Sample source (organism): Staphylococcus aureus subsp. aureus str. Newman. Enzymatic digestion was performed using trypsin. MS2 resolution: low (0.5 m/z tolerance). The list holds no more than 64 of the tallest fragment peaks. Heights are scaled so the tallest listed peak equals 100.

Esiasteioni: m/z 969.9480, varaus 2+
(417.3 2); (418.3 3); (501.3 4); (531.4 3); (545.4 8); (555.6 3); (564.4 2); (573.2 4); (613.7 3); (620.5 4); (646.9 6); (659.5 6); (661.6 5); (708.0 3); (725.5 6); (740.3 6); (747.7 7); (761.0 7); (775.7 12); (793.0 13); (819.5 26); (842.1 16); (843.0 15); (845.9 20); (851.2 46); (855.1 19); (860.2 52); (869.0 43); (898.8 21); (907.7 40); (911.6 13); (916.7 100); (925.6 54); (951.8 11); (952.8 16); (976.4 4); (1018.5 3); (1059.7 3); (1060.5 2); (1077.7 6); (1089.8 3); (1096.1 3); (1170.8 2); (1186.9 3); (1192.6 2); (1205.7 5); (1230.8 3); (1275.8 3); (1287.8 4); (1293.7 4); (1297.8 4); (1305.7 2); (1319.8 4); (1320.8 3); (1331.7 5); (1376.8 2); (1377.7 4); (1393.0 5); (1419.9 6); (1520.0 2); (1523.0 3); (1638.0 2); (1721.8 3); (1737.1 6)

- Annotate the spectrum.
  417.3: y4
545.4: y5 +K
747.7: y7 +TT
1077.7: y10 +DTN
1205.7: y11 +Q
1319.8: y12 +N
620.5: b6
1192.6: b11
1293.7: b12 +T
1523.0: b14 +TK
1638.0: b15 +D
819.5: b15++
1737.1: b16 +V
869.0: b16++
925.6: b17++ +I
1059.7: y10-H2O
501.3: b5-H2O
1275.8: b12-H2O
1376.8: b13-H2O
1377.7: b13-NH3
860.2: b16-H2O++
916.7: b17-H2O++
1320.8: y12 isotope

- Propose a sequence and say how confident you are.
  STESNTNQDTNTTKDVIA
P(correct): 99%

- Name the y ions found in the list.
  y4, y5, y7, y10, y11 and y12.